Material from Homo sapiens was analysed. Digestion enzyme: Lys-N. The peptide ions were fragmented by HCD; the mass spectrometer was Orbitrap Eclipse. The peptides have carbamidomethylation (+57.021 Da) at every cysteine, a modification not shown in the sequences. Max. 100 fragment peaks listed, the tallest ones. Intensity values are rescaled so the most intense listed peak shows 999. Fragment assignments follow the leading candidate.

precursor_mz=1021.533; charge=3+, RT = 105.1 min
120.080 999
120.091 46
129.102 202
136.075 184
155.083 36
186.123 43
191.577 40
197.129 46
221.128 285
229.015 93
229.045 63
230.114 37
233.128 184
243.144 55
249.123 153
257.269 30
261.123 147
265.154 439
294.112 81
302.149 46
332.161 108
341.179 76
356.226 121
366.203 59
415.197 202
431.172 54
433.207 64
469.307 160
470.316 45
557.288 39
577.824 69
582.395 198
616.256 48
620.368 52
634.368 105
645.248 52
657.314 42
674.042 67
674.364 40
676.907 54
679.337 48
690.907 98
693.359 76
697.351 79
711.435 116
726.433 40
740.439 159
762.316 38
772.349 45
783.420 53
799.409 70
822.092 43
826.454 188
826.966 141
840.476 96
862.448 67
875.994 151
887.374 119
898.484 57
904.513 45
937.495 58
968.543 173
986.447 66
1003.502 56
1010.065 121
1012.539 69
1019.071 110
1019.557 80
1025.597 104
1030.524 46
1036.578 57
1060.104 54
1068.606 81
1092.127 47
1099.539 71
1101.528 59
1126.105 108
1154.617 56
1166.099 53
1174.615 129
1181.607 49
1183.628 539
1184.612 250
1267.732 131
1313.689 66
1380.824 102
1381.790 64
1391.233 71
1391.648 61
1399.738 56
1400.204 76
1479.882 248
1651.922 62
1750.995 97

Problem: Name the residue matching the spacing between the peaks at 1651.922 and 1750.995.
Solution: The difference is 99.073, which corresponds to valine (V), residue mass 99.068.

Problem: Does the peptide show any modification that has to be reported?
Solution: Negative.

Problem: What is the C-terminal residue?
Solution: Valine (V)

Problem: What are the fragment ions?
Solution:
265.154 → y2
366.203 → y3
697.351 → y6
243.144 → b2
356.226 → b3
469.307 → b4
582.395 → b5
711.435 → b6
840.476 → b7
1025.597 → b9
577.824 → b10^2+
1267.732 → b11
634.368 → b11^2+
1380.824 → b12
690.907 → b12^2+
1479.882 → b13
740.439 → b13^2+
1651.922 → b15
826.454 → b15^2+
1750.995 → b16
875.994 → b16^2+
904.513 → b17^2+
968.543 → b18^2+
1019.071 → b19^2+
1068.606 → b20^2+
1126.105 → b21^2+
1183.628 → b22^2+
1313.689 → b24^2+
1399.738 → b26^2+
679.337 → y6-18
1010.065 → b19-18^2+
1060.104 → b20-17^2+
1174.615 → b22-18^2+
1391.233 → b26-17^2+
186.123 → int(GK)
221.128 → int(TF-28)
230.114 → int(QT)
233.128 → int(PY-28)
249.123 → int(TF)
261.123 → int(PY)
332.161 → int(PYA)
433.207 → int(PYAT)
120.080 → Imm-F
136.075 → Imm-Y

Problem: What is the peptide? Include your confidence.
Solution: KNIILEEGKEILVGDVGQTVDDPYATFV
Confidence: 99%